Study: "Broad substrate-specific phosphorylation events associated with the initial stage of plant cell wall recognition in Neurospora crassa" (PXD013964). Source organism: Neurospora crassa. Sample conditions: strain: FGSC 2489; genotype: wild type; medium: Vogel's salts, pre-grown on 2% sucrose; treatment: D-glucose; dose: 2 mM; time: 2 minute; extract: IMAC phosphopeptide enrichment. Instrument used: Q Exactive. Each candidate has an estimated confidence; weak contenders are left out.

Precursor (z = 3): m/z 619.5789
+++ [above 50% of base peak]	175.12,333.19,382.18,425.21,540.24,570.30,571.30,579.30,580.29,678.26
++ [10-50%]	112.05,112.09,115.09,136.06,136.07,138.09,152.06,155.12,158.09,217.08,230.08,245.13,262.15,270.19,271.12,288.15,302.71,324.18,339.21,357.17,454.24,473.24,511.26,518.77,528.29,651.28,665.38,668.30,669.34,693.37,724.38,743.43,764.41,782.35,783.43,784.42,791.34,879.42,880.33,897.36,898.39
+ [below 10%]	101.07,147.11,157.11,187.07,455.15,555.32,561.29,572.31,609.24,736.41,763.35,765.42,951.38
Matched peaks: none made
Plausible peptides: unknown